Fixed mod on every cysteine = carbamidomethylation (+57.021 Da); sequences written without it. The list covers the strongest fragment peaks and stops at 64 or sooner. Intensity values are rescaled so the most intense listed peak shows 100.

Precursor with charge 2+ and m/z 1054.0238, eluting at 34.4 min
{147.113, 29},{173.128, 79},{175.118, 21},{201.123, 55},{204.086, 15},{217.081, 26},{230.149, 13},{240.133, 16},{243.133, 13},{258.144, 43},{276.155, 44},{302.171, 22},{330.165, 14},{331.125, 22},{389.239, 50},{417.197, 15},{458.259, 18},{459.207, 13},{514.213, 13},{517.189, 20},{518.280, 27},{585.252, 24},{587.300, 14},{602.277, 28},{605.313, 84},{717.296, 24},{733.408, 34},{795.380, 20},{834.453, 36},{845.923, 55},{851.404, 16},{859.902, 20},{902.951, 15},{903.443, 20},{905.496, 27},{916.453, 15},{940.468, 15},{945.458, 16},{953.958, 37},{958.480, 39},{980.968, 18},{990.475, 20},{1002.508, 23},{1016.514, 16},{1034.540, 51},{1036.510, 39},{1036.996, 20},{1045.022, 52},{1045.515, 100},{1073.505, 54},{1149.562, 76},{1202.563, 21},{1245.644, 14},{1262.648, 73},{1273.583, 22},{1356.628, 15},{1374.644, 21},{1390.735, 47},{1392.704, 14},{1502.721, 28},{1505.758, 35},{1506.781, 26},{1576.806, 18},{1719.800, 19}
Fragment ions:
mz,ion
147.11,y1 +K
276.16,y2 +E
389.24,y3 +I
518.28,y4 +E
605.31,y5 +S
733.41,y6 +K
834.45,y7 +T
905.50,y8 +A
1034.54,y9 +E
1149.56,y10 +D
1262.65,y11 +L
1390.74,y12 +K
1505.76,y13 +D
1576.81,y14 +A
845.92,y15^2 +N
903.44,y16^2 +D
953.96,y17^2 +T
201.12,b2 +SL
302.17,b3 +T
417.20,b4 +D
602.28,b6 +NA
717.30,b7 +D
958.48,b9 +KL
1073.51,b10 +D
1202.56,b11 +E
1273.58,b12 +A
1374.64,b13 +T
1502.72,b14 +K
795.38,b15^2 +S
859.90,b16^2 +E
916.45,b17^2 +I
980.97,b18^2 +E
258.14,y2-18
587.30,y5-18
1016.51,y9-18
945.46,y17-17^2
514.21,b5-17
585.25,b6-17
940.47,b9-18
1356.63,b13-18
851.40,b16-17^2
173.13,a2
1045.02,precursor-18^2
1045.52,precursor-17^2
217.08,int(TD)
230.15,int(TK)
243.13,int(EI)
330.17,int(LTD)
331.13,int(TDN)
458.26,int(KSEI)
459.21,int(SEIE)
First choice: SLTDNADKLDEATKSEIEK (near certain, 99%)
PTMs: none
Calculated mass: 2106.0328 Da
Explained intensity: 86%
Taxon: Phaeodactylum tricornutum
Precursor neutral mass: 2106.033 Da
Stretches of unproven order: S1-L2

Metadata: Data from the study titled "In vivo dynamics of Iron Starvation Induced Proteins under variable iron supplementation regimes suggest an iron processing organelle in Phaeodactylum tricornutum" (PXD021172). organism=Phaeodactylum tricornutum. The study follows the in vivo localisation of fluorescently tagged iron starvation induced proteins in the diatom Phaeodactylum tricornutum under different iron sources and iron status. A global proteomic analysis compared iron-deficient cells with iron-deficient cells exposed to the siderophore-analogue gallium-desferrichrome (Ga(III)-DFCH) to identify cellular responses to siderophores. The sample: material: cells. Proteins were digested with trypsin. The data come from Q Exactive Plus.